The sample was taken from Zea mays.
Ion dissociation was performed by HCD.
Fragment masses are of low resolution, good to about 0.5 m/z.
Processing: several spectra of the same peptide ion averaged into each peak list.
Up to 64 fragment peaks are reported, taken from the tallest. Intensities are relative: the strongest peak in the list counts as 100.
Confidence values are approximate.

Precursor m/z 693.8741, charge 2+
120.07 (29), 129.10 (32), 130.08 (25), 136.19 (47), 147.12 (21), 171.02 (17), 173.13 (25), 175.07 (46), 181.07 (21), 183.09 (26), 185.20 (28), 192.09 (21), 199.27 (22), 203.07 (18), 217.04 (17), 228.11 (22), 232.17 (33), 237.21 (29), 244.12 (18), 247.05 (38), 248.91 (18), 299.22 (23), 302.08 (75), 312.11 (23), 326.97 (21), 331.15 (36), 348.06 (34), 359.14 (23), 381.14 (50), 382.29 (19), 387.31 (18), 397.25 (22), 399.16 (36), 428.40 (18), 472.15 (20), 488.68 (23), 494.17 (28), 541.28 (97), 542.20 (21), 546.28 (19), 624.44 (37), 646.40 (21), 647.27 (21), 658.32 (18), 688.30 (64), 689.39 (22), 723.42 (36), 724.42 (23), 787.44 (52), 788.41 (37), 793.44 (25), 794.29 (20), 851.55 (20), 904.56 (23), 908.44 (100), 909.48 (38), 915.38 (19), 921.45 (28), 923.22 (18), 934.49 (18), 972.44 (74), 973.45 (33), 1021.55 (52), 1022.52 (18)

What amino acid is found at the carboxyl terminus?
Arginine [R].

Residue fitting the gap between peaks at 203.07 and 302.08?
Observed difference: 99.01. Matching residue: valine (V). Residue mass: 99.07.

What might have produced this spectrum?
SDVLGQVM(ox)PLVGR (99%)

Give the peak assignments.
y1 or a2 175.07
b2 203.07
y2 232.17
b3 302.08
y3 331.15
b4-H2O 397.25
b5 472.15
y5 541.28
y5 isotope 542.20
y6 688.30
y6 isotope 689.39
y7 787.44
y8 915.38
y9 972.44
y9 isotope 973.45